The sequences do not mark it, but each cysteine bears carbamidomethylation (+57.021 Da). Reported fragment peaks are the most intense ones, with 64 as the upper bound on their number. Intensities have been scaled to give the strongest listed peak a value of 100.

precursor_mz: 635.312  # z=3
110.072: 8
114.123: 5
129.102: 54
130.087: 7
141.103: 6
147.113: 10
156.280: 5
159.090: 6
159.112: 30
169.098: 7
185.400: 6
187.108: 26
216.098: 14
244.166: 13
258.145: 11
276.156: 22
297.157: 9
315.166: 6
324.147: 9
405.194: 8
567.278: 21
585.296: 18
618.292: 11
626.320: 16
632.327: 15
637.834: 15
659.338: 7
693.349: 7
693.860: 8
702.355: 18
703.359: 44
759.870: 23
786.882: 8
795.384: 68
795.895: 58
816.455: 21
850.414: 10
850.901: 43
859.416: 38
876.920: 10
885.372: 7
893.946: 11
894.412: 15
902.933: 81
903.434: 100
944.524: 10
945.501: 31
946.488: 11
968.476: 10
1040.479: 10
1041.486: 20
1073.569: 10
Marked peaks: y1 147.113; y2 276.156; y3 405.194; y5 632.327; y6 703.359; y7 816.455; y8 945.501; y9 1073.569; y11^2 637.834; y12^2 702.355; y13^2 759.870; y14^2 795.384; y15^2 859.416; y16^2 902.933; b2 187.108; b3 315.166; y1-H2O 129.102; y1-NH3 130.087; y2-H2O 258.145; y12-H2O^2 693.349; y14-NH3^2 786.882; y15-H2O^2 850.414; y15-NH3^2 850.901; y16-NH3^2 894.412; b2-H2O 169.098; b3-H2O 297.157; a2 159.112; int. SQ 216.098; y16^2 13C 903.434
Peptide: VSQADESNKEIANLEEK (0.99)
Modifications: none
Elemental formula: C78H130N22O33
Backbone bonds with an ion: 14 of 16
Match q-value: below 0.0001
Protein's organism: Mus musculus
Measured neutral mass: 1902.914 Da
Stretches of unproven order: S7-N8, N13-L14

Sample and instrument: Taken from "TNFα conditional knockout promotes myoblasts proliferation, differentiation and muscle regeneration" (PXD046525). The material is from Mus musculus. Recorded for this sample: material: primary myoblasts; genotype: floxed control (Tnf flox); time: 2 days differentiation; extract: nuclear protein fraction. Protease for the digest: trypsin. The spectra come from Orbitrap Exploris 480, and fragmentation was by HCD.